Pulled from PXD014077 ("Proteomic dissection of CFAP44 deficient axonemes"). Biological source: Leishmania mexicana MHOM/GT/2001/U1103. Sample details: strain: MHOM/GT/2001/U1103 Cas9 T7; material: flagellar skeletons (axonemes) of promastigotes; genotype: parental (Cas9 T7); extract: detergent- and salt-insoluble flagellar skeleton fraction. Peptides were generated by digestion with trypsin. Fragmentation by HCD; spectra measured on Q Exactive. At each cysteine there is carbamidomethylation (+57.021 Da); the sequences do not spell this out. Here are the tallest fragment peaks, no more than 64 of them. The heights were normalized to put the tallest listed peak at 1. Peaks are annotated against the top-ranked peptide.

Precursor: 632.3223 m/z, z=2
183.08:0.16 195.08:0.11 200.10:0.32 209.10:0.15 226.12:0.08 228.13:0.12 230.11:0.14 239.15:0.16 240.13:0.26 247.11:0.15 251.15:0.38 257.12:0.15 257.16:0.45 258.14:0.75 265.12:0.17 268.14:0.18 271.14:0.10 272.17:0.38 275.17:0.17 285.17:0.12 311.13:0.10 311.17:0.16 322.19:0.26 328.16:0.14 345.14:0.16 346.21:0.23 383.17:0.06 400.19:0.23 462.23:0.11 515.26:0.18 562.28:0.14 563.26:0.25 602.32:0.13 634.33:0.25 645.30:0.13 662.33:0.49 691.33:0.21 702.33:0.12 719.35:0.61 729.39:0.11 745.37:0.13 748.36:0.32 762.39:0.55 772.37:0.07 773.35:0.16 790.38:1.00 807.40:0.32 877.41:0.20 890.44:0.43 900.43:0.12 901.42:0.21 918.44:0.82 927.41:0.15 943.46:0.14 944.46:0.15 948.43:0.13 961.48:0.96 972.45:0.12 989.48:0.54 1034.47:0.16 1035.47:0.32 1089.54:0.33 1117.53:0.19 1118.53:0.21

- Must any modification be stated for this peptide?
  No modifications to list.

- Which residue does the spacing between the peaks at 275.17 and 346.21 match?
  Difference 71.04, in line with alanine (A) (residue mass 71.04).

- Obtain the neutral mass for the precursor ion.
  Subtract 1.00728 from the m/z and multiply the result by 2: 1262.630 Da.

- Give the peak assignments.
  275.17 -> y2, 346.21 -> y3, 602.32 -> y6, 285.17 -> b2, 400.19 -> b3, 563.26 -> b4, 662.33 -> b5, 719.35 -> b6, 790.38 -> b7, 918.44 -> b8, 989.48 -> b9, 1117.53 -> b10, 257.16 -> y2-H2O, 258.14 -> y2-NH3, 268.14 -> b2-NH3, 383.17 -> b3-NH3, 645.30 -> b5-NH3, 772.37 -> b7-H2O, 773.35 -> b7-NH3, 900.43 -> b8-H2O, 901.42 -> b8-NH3, 972.45 -> b9-NH3, 762.39 -> a7, 890.44 -> a8, 961.48 -> a9, 1089.54 -> a10, 200.10 -> internal AQ, 228.13 -> internal VGA, 257.12 -> internal GAQ, 271.14 -> internal AQA, 328.16 -> internal QAQ, 1118.53 -> b10+i

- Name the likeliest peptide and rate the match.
  QRDYVGAQAQK (probable)
Probably co-isolated: TQDVEEASEQK, charge 2, m/z 632.28; its peaks: 230.11 -> b2, 345.14 -> b3, 562.28 -> y5, 691.33 -> y6, 1034.47 -> y9